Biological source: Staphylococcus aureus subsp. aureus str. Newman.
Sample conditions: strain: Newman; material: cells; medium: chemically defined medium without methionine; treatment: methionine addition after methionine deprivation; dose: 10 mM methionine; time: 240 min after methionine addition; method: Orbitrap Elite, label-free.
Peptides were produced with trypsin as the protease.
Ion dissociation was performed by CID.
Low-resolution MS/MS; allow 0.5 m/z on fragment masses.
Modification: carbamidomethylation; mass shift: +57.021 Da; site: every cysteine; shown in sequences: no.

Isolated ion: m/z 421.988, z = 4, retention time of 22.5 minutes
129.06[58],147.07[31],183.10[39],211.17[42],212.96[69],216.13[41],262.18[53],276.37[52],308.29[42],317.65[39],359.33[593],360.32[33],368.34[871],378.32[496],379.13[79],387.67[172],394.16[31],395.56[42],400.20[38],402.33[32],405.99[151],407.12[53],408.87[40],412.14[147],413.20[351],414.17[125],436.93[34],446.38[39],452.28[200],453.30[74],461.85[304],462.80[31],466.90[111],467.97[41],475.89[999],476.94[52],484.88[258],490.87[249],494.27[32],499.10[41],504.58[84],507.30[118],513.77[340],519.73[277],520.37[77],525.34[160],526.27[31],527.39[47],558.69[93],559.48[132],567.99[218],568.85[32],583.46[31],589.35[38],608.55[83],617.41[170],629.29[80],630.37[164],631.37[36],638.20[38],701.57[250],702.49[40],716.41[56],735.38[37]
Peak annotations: 147.07 [y1]; 216.13 [b2]; 368.34 [y6(2+)]; 387.67 [b10(3+)]; 412.14 [y3 or y10(3+)]; 436.93 [y7(2+)]; 452.28 [b4]; 453.30 [b4+i]; 466.90 [b8-18(2+)]; 475.89 [b8(2+)]; 490.87 [y12(3+)]; 494.27 [y8(2+)]; 507.30 [y4-18]; 513.77 [b13(3+)]; 525.34 [y4]; 526.27 [y4+i]; 567.99 [y9(2+)]; 608.55 [y10-18(2+)]; 617.41 [y10(2+)]; 701.57 [b12(2+)]
Candidate peptides:
1) SKVHVFDHPLIQHK (prob. 0.99)
Modifications: none | Intensity explained: 49% | Bond coverage: 9 of 13 | From protein: Uracil phosphoribosyltransferase (upp, A6QIV6) | Location: 2-15 | Precursor neutral mass: 1683.923 Da | Order taken from the database: S1-K2, V3-H4, P9-L10, I11-Q12